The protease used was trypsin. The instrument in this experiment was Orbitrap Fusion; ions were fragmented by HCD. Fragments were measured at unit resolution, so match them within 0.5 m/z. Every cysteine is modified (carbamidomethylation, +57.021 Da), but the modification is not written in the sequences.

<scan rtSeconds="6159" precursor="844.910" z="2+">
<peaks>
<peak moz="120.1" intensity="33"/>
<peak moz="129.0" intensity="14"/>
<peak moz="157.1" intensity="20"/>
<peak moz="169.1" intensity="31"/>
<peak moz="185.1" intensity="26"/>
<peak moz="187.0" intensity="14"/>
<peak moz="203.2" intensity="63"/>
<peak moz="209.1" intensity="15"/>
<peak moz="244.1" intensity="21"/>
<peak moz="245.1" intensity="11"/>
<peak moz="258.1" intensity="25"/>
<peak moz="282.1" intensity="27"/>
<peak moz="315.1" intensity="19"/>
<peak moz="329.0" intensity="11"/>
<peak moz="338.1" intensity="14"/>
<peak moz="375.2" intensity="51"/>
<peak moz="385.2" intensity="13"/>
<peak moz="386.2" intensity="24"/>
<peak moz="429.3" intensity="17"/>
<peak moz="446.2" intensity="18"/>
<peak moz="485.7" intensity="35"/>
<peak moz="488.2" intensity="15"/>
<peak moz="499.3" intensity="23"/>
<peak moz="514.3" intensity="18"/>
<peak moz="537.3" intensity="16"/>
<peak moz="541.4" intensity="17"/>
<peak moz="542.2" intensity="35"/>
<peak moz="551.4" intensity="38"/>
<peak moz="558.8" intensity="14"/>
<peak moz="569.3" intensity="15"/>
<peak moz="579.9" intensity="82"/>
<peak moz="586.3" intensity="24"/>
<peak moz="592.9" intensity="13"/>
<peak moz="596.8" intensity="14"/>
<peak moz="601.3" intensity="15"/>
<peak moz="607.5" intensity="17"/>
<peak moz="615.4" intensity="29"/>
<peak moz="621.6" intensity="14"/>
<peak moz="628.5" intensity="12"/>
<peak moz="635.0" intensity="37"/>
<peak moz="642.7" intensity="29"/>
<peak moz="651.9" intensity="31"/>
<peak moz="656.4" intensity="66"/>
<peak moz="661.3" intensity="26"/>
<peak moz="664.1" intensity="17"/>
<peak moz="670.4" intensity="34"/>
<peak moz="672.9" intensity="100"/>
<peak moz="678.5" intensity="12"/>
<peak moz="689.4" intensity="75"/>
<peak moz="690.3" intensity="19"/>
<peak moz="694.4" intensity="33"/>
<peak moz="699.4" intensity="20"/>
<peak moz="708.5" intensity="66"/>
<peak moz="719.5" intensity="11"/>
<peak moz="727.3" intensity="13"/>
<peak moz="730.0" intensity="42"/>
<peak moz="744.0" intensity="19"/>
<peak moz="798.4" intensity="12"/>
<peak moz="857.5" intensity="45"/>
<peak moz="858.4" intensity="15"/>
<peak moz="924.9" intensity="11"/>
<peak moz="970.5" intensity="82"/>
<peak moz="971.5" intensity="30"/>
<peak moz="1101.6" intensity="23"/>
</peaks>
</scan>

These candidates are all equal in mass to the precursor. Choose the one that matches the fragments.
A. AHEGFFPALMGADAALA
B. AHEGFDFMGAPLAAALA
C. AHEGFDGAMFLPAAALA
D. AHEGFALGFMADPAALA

Final answer: A, AHEGFFPALMGADAALA. For the b and y ions, the match counts are 17 for A, 7 for B, 7 for C and 8 for D.

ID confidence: confident
Ions assigned: 203.2 = y2+; 719.5 = y8+; 209.1 = b2+; 338.1 = b3+; 542.2 = b5+; 689.4 = b6+; 857.5 = b8+; 429.3 = b8++; 970.5 = b9+; 1101.6 = b10+; 551.4 = b10++; 579.9 = b11++; 672.9 = b13++; 708.5 = b14++; 744.0 = b15++; 185.1 = y2-H2O+; 514.3 = a5+; 661.3 = a6+; 120.1 = imm(F); 690.3 = b6+ isotope; 858.4 = b8+ isotope; 971.5 = b9+ isotope